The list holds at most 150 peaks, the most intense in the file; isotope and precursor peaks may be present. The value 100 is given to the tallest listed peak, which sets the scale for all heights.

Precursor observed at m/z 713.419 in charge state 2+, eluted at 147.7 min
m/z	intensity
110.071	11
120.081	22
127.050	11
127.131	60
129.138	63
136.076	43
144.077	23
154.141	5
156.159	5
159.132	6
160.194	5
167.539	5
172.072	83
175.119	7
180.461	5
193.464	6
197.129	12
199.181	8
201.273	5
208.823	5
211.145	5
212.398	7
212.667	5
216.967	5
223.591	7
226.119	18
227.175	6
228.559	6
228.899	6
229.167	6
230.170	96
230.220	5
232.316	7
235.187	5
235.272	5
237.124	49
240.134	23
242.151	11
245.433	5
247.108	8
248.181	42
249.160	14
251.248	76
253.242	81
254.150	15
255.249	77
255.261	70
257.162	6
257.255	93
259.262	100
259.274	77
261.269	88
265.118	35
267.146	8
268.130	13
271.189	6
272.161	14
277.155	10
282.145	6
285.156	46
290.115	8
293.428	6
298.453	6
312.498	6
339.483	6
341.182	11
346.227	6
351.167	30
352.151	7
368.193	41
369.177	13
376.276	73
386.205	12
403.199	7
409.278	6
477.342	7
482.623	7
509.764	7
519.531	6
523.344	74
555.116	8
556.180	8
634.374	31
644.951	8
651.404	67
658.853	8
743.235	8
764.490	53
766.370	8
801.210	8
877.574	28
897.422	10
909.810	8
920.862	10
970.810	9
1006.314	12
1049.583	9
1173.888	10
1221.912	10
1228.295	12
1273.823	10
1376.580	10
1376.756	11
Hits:
* NGLTYLIQFK[TMT6plex], 0.99
PTMs: a TMT 6/10/11-plex tag on K10
Calculated monoisotopic mass: 1424.8230 Da
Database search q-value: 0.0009
Order taken from the database: N1-G2
Peak assignments: 230.170 intact tag, 172.072 b2, 523.344 y2, 376.276 y1, 651.404 y3, 129.138 tag reporter, 127.131 tag reporter, 764.490 y4, 285.156 b3, 136.076 imm(Y), 368.193 b4-H2O, 634.374 y3-NH3, 877.574 y5, 144.077 a2, 120.081 imm(F), 254.150 int GLT-H2O, 272.161 int GLT, 369.177 b4-NH3, 268.130 b3-NH3, 386.205 b4, 267.146 b3-H2O, 257.162 a3

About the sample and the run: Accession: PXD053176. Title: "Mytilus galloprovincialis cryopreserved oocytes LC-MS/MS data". Organism of origin: Mytilus galloprovincialis. Recorded for this sample: material: oocytes; multiplexed conditions: seawater control, DMSO 1.5 M, ethylene glycol 1.5 M, each cryoprotectant with flash freezing or monitored slow freezing; fraction: 6. The proteins underwent trypsin digestion. Which instrument? LTQ Orbitrap Elite.